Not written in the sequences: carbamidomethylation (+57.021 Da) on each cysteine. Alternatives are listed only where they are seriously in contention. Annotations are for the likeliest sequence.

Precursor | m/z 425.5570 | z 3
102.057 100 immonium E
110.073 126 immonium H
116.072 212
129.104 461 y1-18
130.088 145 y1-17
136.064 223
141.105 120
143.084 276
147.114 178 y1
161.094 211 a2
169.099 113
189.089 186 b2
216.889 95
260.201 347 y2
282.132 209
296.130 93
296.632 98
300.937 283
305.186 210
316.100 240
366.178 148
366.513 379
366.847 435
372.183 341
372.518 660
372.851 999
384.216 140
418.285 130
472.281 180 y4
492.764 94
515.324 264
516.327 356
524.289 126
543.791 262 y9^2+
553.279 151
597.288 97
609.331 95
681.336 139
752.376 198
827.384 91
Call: STGEYKHPDLK - 0.99
Elemental formula: C56H87N15O19
Bond coverage: 4 of 10
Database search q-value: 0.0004
Source protein: Helix-turn-helix domain-containing protein (RAK27_15050, A0AAW9JZB7)
Position in protein: 170-180
Species: Carnobacterium maltaromaticum
Neutral mass: 1273.649 Da

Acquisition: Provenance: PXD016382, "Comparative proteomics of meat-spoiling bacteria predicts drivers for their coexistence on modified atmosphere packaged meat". Conditions of this sample: material: bacterial cells; medium: meat simulation medium; time: exponential growth phase. Cleaved with trypsin. Instrument = Q Exactive HF-X; fragmentation = HCD.